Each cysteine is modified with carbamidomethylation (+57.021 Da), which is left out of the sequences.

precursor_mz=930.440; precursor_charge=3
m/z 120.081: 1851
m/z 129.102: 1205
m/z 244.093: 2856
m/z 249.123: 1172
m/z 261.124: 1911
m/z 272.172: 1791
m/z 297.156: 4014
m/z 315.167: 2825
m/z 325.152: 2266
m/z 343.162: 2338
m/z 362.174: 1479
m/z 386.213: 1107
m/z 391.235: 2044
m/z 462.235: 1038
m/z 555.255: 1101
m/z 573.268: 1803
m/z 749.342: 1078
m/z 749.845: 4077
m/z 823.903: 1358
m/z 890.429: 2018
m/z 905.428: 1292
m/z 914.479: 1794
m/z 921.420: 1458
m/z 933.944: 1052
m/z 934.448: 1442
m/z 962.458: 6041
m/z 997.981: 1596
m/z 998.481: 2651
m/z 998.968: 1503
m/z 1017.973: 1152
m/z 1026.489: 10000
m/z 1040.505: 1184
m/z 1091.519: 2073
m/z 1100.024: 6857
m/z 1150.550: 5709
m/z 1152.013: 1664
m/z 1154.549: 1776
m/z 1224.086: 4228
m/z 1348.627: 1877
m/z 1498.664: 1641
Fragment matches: 272.172 [y2 +PR], 386.213 [y3 +N], 1040.505 [y9], 1154.549 [y10 +N], 1348.627 [y12 +GH], 823.903 [y15^2 +GQL], 905.428 [y16^2 +Y], 933.944 [y17^2 +G], 962.458 [y18^2 +G], 997.981 [y19^2 +A], 1026.489 [y20^2 +G], 1100.024 [y21^2 +F], 1150.550 [y22^2 +T], 1224.086 [y23^2 +F], 244.093 [b3 +EGG], 343.162 [b4 +V], 1017.973 [y20-NH3^2], 1091.519 [y21-NH3^2], 325.152 [b4-H2O], 573.268 [b6-H2O], 315.167 [a4], 249.123 [int FT], 462.235 [int YGQL], 120.081 [Imm-F], 934.448 [y17^2 isotope], 998.481 [y19^2 isotope]
Assignment: EGGVFTFGAGGYGQLGHNSTSHEINPR
ID confidence: 99%
Elemental formula: C121H177N37O40
Intensity explained: 72%
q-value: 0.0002
Precursor neutral mass: 2788.298 Da
Order not shown by the fragments: E1-G3, G13-L15, G16-H17, S19-I24, P26-R27

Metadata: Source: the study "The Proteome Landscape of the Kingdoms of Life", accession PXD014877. Recorded for this sample: organism: Gallus gallus; fraction: high-pH fraction 7. Protease: trypsin. Spectra were acquired by HCD fragmentation; the instrument was Q Exactive.